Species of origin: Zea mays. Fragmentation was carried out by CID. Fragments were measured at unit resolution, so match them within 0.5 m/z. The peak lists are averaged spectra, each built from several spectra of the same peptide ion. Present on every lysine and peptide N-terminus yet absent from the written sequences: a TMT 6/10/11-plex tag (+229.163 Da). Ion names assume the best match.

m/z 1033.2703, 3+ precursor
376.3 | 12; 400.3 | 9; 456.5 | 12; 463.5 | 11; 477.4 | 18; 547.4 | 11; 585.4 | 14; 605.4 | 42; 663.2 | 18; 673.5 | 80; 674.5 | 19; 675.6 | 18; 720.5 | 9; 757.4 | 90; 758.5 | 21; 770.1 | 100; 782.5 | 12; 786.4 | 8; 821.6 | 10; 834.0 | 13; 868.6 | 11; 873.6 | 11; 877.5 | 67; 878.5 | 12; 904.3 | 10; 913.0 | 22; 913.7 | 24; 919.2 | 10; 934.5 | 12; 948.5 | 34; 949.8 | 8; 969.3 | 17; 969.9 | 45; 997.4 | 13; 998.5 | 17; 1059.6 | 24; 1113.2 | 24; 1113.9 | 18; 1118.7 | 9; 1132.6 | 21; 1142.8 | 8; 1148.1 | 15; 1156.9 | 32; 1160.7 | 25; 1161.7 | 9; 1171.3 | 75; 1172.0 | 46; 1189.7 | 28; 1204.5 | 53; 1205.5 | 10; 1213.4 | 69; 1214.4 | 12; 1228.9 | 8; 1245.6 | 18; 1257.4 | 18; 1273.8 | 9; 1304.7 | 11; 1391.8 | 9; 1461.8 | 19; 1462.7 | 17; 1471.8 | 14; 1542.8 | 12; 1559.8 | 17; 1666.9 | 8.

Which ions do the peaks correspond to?
376.3: y1 +K, 477.4: y2 +T, 673.5: y4 +PV, 873.6: y6 +SL, 1059.6: y8 +GE, 1160.7: y9 +T, 1273.8: y10 +L, 1559.8: y13 +QSA, 1171.3: y18^2+, 1228.9: y19^2+ +D, 1257.4: y20^2+ +G, 919.2: y22^3+ +LE, 456.5: b2 +LL, 585.4: b3 +E, 757.4: b5 +GD, 663.2: b8^2+ +PLK, 770.1: b10^2+ +VD, 1666.9: b11 +Q, 834.0: b11^2+, 877.5: b12^2+ +S, 913.0: b13^2+ +A, 969.9: b14^2+ +L, 1113.2: b17^2+ +TGE, 1156.9: b18^2+ +S, 1213.4: b19^2+ +L, 1142.8: y9-H2O, 868.6: b12-H2O^2+, 904.3: b13-H2O^2+, 1204.5: b19-H2O^2+, 674.5: y4 isotope, 758.5: b5 isotope, 1161.7: y9 isotope

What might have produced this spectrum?
LLEGDPLKVDQSALTGESLPVTK (99%)

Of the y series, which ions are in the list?
y1, y2, y4, y6, y8, y9, y10, y13, y18, y19, y20 and y22.

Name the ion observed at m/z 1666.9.
m/z 1666.9, ion b11, the first 11 residues (LLEGDPLKVDQ), charge 1+.

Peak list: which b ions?
b2, b3, b5, b8, b10, b11, b12, b13, b14, b17, b18 and b19.